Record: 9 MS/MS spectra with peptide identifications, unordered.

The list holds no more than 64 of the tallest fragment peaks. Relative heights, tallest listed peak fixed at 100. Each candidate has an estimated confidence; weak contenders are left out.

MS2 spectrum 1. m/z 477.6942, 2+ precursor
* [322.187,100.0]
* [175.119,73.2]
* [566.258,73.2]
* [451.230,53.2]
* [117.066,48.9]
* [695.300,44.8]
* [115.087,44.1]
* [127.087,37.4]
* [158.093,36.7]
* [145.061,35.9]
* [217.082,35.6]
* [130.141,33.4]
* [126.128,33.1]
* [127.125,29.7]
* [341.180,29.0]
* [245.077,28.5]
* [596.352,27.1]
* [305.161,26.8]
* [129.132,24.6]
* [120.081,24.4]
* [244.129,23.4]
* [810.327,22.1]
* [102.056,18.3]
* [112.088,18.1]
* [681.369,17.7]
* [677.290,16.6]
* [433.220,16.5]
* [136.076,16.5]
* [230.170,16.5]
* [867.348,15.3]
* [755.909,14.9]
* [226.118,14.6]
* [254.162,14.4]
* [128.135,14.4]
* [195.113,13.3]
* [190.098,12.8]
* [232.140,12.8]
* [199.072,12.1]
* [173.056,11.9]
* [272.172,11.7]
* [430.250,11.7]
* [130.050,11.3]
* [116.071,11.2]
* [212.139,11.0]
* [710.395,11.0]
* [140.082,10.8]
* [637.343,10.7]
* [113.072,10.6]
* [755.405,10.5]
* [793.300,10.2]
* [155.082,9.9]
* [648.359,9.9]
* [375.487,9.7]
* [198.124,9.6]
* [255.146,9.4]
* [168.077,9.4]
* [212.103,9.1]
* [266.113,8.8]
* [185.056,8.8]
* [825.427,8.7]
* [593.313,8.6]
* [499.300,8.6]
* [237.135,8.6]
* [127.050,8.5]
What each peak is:
* 175.119 = y1 +R
* 322.187 = y2 +F
* 451.230 = y3 +E
* 566.258 = y4 +D
* 695.300 = y5 +E
* 810.327 = y6 +N(+0.98)
* 867.348 = y7 +G
* 145.061 = b2 +SG
* 158.093 = y1-NH3
* 305.161 = y2-NH3
* 433.220 = y3-H2O
* 677.290 = y5-H2O
* 793.300 = y6-NH3
* 127.050 = b2-H2O
* 117.066 = a2
* 173.056 = internal GN(+0.98)
* 217.082 = internal N(+0.98)E-CO
* 245.077 = internal N(+0.98)E
* 102.056 = imm. E
* 112.088 = imm. R-NH3
* 120.081 = imm. F
Candidate sequences:
1. SGN(+0.98)EDEFR | 99%

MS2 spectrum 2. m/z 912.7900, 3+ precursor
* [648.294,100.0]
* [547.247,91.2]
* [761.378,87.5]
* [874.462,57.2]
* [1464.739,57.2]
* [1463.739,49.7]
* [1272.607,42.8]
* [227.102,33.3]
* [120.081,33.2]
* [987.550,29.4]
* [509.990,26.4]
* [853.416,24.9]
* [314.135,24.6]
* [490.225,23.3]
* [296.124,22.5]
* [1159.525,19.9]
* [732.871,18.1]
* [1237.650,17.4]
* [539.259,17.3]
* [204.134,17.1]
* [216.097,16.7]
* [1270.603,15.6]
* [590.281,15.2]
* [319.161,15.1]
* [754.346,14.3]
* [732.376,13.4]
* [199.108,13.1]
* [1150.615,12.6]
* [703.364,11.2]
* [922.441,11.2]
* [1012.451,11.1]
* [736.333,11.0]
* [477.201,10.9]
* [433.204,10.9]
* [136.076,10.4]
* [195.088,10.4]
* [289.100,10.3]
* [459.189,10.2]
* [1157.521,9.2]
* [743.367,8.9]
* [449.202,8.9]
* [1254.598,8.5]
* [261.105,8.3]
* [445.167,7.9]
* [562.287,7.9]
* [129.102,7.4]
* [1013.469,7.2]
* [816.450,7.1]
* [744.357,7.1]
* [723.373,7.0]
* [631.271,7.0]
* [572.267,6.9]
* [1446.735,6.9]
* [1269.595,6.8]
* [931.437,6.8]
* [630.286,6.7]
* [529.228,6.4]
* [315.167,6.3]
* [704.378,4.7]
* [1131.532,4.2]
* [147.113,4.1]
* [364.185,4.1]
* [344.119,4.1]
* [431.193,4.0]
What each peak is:
* 147.113 = y1 +K
* 204.134 = y2 +G
* 319.161 = y3 +D
* 433.204 = y4 +N
* 490.225 = y5 +G
* 547.247 = y6 +G
* 648.294 = y7 +T
* 761.378 = y8 +L
* 874.462 = y9 +L
* 987.550 = y10 +L
* 1150.615 = y11 +Y
* 1237.650 = y12 +S
* 1463.739 = y14 +PE
* 732.376 = y14 2+
* 195.088 = b2 +GH
* 539.259 = b6
* 754.346 = b8 +SQ
* 853.416 = b9 +V
* 129.102 = y1-H2O
* 630.286 = y7-H2O
* 631.271 = y7-NH3
* 743.367 = y8-H2O
* 744.357 = y8-NH3
* 723.373 = y14-H2O 2+
* 736.333 = b8-H2O
* 199.108 = internal PE-CO
* 216.097 = internal SQ
* 227.102 = internal PE
* 296.124 = internal PES-H2O
* 314.135 = internal PES
* 315.167 = internal VSQ
* 344.119 = internal GGND
* 364.185 = internal SYL
* 477.201 = internal PESY
* 590.281 = internal PESYL
* 703.364 = internal PESYLL
* 120.081 = imm. F
* 136.076 = imm. Y
* 732.871 = y14 2+ M+1
* 1464.739 = y14 M+1
Candidate sequences:
1. GHTSGVSQVC(+57.02)FLPESYLLLTGGNDGK | 90%

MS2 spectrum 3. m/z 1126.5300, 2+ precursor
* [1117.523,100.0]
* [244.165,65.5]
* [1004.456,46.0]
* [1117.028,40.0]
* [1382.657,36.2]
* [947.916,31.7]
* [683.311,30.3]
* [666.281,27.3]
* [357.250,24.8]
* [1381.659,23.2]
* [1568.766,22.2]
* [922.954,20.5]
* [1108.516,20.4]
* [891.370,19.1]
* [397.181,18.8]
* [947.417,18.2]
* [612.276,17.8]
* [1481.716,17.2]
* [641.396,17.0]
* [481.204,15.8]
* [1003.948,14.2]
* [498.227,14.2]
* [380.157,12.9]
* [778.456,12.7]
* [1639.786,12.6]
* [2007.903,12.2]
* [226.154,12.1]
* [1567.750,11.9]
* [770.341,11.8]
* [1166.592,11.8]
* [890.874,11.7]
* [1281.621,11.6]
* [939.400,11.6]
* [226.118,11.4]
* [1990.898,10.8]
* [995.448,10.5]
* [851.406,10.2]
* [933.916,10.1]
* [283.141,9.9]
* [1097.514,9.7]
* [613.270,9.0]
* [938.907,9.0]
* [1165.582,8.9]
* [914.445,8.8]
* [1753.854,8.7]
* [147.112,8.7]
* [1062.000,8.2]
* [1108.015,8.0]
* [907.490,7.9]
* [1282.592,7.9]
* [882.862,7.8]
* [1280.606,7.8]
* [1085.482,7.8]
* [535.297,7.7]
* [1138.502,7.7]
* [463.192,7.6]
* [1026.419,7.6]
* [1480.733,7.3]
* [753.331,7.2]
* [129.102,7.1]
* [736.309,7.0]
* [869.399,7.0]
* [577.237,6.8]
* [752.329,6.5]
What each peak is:
* 147.112 = y1 +K
* 244.165 = y2 +P
* 357.250 = y3 +L
* 641.396 = y6 +GNI
* 778.456 = y7 +H
* 907.490 = y8 +E
* 1165.582 = y10 +EE
* 1280.606 = y11 +D
* 1381.659 = y12 +T
* 1480.733 = y13 +V
* 1567.750 = y14 +S
* 129.102 = y1-H2O
* 226.154 = y2-H2O
* 2007.903 = y19-NH3
* 1004.456 = y19-NH3 2+
* 882.862 = b17-H2O 2+
* 939.400 = b18-H2O 2+
* 1117.523 = precursor-H2O 2+
* 1166.592 = y10 M+1
* 1382.657 = y12 M+1
* 1568.766 = y14 M+1
Candidate sequences:
1. (+42.01)-QGGNTNASVTDEEEHGNILPK | 99%

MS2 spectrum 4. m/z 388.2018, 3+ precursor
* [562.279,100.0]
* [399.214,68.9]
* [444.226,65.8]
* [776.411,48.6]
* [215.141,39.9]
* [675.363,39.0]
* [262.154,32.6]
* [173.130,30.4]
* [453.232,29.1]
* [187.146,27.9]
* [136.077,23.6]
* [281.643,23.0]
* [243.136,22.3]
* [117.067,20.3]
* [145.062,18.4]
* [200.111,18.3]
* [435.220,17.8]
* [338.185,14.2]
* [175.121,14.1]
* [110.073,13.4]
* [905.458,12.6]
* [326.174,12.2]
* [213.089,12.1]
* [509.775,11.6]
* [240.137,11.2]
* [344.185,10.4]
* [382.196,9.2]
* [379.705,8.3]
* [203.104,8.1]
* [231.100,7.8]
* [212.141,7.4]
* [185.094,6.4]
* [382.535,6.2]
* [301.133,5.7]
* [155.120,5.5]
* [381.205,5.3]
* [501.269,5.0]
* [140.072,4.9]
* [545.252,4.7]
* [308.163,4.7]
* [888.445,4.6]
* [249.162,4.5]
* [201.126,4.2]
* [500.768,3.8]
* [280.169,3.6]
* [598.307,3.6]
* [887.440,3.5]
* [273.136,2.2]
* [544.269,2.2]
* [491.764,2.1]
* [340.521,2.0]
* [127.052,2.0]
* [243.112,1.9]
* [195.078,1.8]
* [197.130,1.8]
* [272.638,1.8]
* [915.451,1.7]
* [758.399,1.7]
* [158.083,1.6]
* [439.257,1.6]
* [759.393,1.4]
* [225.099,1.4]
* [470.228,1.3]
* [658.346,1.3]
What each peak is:
* 175.121 = y1 +R
* 262.154 = y2 +S
* 399.214 = y3 +H
* 200.111 = y3 2+
* 562.279 = y4 +Y
* 281.643 = y4 2+
* 675.363 = y5 +L
* 338.185 = y5 2+
* 776.411 = y6 +T
* 905.458 = y7 +E
* 453.232 = y7 2+
* 509.775 = y8 2+ +L
* 145.062 = b2 +GS
* 381.205 = y3-H2O
* 544.269 = y4-H2O
* 545.252 = y4-NH3
* 272.638 = y4-H2O 2+
* 758.399 = y6-H2O
* 759.393 = y6-NH3
* 379.705 = y6-H2O 2+
* 887.440 = y7-H2O
* 444.226 = y7-H2O 2+
* 500.768 = y8-H2O 2+
* 127.052 = b2-H2O
* 240.137 = b3-H2O
* 470.228 = b5-H2O
* 117.067 = a2
* 173.130 = internal SL-CO
* 187.146 = internal TL-CO
* 197.130 = internal TL-H2O
* 201.126 = internal SL
* 203.104 = internal ET-CO
* 213.089 = internal ET-H2O
* 215.141 = internal TL
* 225.099 = internal HS
* 231.100 = internal ET
* 243.136 = internal LE
* 273.136 = internal YH-CO
* 301.133 = internal YH
* 326.174 = internal LET-H2O
* 344.185 = internal LET
* 110.073 = imm. H
* 136.077 = imm. Y
Candidate sequences:
1. GSLETLYHSR | 99%

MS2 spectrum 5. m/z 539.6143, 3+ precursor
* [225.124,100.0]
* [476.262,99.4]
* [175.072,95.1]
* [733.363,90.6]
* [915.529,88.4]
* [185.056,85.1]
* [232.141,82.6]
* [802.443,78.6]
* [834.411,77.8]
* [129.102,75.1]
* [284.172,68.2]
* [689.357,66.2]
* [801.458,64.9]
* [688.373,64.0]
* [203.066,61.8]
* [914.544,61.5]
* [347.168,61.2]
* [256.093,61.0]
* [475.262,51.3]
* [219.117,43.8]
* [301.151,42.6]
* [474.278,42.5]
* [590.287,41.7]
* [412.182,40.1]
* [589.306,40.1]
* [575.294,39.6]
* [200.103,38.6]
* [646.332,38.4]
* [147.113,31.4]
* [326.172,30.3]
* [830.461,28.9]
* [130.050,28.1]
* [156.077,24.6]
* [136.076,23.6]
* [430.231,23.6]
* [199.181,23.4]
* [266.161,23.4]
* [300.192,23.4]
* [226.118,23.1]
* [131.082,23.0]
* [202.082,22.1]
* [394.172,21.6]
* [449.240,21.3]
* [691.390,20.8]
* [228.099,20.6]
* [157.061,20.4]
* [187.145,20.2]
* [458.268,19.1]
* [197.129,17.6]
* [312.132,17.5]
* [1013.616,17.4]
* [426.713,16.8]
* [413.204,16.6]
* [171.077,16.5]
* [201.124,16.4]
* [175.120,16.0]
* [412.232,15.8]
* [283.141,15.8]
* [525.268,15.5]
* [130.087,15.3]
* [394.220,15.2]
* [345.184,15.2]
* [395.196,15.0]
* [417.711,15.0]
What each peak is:
* 175.120 = y1 +R
* 232.141 = y2 +G
* 347.168 = y3 +N(+0.98)
* 475.262 = y4 +K
* 590.287 = y5 +D
* 689.357 = y6 +V
* 345.184 = y6 2+
* 802.443 = y7 +I
* 915.529 = y8 +I
* 458.268 = y8 2+
* 203.066 = b2 +DS
* 185.056 = b2-H2O
* 256.093 = b3-H2O
* 175.072 = a2
* 283.141 = internal NSV-H2O
* 300.192 = internal SVI
* 301.151 = internal NSV
Candidate sequences:
1. DSAQNSVIIVDKN(+0.98)GR | 99%

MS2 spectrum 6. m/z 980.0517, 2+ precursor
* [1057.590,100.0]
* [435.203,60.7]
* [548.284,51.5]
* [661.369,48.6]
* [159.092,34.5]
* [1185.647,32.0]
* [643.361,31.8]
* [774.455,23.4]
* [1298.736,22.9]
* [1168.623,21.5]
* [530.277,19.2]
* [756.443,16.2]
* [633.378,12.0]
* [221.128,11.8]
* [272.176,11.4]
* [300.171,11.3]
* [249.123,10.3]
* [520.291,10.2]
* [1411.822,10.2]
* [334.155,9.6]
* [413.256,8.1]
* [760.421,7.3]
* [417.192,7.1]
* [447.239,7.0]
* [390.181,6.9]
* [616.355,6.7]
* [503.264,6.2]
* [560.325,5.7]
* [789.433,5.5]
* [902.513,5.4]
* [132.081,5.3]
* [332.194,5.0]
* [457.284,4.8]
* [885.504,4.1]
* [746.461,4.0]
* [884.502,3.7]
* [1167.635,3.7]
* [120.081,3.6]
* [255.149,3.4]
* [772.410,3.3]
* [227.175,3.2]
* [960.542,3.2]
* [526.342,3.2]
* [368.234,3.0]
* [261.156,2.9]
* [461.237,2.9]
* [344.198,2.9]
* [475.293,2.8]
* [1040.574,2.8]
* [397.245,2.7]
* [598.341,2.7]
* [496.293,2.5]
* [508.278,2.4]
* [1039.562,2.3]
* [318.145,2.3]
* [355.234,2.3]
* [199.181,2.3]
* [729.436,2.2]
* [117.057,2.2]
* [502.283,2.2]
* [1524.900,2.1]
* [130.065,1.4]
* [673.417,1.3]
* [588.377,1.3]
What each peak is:
* 261.156 = y2 +NK
* 332.194 = y3 +A
* 461.237 = y4 +E
* 760.421 = y7 +VIS
* 960.542 = y9 +SI
* 1057.590 = y10 +P
* 1185.647 = y11 +Q
* 1524.900 = y14 +ILI
* 249.123 = b2 +TF
* 435.203 = b3 +W
* 548.284 = b4 +I
* 661.369 = b5 +L
* 774.455 = b6 +I
* 902.513 = b7 +Q
* 520.291 = y10-H2O 2+
* 1167.635 = y11-H2O
* 1168.623 = y11-NH3
* 417.192 = b3-H2O
* 530.277 = b4-H2O
* 643.361 = b5-H2O
* 756.443 = b6-H2O
* 884.502 = b7-H2O
* 221.128 = a2
* 633.378 = a5
* 746.461 = a6
* 199.181 = internal IL-CO
* 227.175 = internal IL
* 272.176 = internal WI-CO
* 300.171 = internal WI
* 334.155 = internal FW
* 355.234 = internal LIQ
* 397.245 = internal PSIV
* 413.256 = internal WIL
* 447.239 = internal FWI
* 526.342 = internal WILI
* 560.325 = internal FWIL
* 120.081 = imm. F
* 159.092 = imm. W
* 885.504 = b7-H2O M+1
Candidate sequences:
1. TFWILIQPSIVISEANK | 99%

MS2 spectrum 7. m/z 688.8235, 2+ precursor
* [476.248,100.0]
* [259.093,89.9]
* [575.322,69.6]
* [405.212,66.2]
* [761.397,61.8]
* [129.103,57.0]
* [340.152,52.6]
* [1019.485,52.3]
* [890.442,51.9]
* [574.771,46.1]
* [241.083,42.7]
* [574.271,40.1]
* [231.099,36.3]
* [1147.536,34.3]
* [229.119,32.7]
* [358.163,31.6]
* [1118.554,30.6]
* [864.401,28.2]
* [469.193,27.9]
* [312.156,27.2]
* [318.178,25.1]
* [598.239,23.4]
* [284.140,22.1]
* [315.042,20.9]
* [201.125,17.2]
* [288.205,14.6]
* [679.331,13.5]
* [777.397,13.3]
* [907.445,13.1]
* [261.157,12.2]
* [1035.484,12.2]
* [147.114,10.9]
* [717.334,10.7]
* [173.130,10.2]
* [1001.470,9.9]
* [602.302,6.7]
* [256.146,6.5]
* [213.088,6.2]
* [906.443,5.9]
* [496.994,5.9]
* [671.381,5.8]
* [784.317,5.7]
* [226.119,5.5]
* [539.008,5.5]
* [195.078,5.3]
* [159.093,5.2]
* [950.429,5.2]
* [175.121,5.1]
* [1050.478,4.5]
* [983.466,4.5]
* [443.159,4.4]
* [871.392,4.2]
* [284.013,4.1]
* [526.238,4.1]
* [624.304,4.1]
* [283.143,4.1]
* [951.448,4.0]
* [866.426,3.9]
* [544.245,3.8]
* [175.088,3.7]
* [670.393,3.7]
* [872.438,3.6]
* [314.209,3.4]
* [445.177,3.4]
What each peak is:
* 147.114 = y1 +K
* 261.157 = y2 +N
* 318.178 = y3 +G
* 405.212 = y4 +S
* 476.248 = y5 +A
* 575.322 = y6 +V
* 761.397 = y7 +W
* 890.442 = y8 +E
* 1019.485 = y9 +E
* 1118.554 = y10 +V
* 624.304 = y11 2+ +E
* 259.093 = b2 +Q(+0.98)E
* 358.163 = b3 +V
* 129.103 = y1-H2O
* 872.438 = y8-H2O
* 1001.470 = y9-H2O
* 241.083 = b2-H2O
* 340.152 = b3-H2O
* 469.193 = b4-H2O
* 598.239 = b5-H2O
* 784.317 = b6-H2O
* 231.099 = a2
* 201.125 = internal EV-CO
* 229.119 = internal EV
* 445.177 = internal EEW
* 544.245 = internal VEEW
* 159.093 = imm. W
Candidate sequences:
1. Q(+0.98)EVEEWVASGNK | 99%

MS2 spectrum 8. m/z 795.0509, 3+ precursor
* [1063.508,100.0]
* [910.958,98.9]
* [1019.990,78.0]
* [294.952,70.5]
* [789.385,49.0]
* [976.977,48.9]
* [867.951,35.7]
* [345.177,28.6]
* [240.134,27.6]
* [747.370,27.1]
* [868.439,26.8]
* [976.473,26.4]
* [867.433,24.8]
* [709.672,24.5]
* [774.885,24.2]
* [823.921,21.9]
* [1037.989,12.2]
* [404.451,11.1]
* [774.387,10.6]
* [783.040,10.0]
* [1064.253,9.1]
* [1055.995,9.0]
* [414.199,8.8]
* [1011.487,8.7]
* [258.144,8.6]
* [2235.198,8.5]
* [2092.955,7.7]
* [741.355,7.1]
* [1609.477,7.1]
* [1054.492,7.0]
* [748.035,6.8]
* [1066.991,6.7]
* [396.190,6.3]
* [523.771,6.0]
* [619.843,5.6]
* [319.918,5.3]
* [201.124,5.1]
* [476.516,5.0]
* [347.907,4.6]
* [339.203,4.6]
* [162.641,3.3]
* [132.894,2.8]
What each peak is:
* 789.385 = y6
* 774.387 = y13 2+
* 823.921 = y14 2+ +V
* 867.433 = y15 2+ +S
* 910.958 = y16 2+ +S
* 976.473 = y17 2+ +M
* 1019.990 = y18 2+ +S
* 1063.508 = y19 2+ +S
* 258.144 = b3 +GSI
* 345.177 = b4 +S
* 1054.492 = y19-H2O 2+
* 240.134 = b3-H2O
* 414.199 = b5-H2O
* 201.124 = internal SI
* 976.977 = y17 2+ M+1
Candidate sequences:
1. GSISSMSSVSSVLDEKDDDRIR | 90%

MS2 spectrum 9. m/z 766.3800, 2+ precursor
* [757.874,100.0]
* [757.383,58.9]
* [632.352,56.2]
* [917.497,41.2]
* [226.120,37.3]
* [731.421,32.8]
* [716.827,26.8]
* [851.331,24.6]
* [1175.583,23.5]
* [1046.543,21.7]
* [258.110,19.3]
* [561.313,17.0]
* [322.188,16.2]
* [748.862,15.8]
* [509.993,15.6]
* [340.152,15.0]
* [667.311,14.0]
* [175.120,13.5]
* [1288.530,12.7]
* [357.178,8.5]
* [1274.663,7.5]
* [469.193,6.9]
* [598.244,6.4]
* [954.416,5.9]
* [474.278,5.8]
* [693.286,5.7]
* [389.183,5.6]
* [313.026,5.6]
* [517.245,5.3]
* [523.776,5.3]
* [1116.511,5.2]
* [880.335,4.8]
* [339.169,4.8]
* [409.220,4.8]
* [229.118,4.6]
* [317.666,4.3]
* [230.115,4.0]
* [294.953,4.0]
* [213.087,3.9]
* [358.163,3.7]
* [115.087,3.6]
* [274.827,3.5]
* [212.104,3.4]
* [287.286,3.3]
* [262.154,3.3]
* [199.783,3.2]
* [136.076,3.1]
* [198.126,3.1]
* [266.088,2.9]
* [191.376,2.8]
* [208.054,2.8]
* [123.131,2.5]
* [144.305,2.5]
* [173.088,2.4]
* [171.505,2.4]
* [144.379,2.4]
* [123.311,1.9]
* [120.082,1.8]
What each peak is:
* 175.120 = y1 +R
* 474.278 = y4 +GNK
* 561.313 = y5 +S
* 632.352 = y6 +A
* 731.421 = y7 +V
* 917.497 = y8 +W
* 1046.543 = y9 +E
* 523.776 = y9 2+
* 1175.583 = y10 +E
* 1274.663 = y11 +V
* 258.110 = b2 +QE
* 357.178 = b3 +V
* 339.169 = b3-H2O
* 340.152 = b3-NH3
* 469.193 = b4-NH3
* 598.244 = b5-NH3
* 954.416 = b8-NH3
* 230.115 = a2
* 757.383 = precursor-H2O 2+
* 757.874 = precursor-NH3 2+
* 229.118 = internal EV
* 358.163 = internal EVE
Candidate sequences:
1. QEVEEWVASGNKR | 99%

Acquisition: The sample is from Homo sapiens. Digestion of the proteins employed trypsin. MS2 fragmentation method: HCD.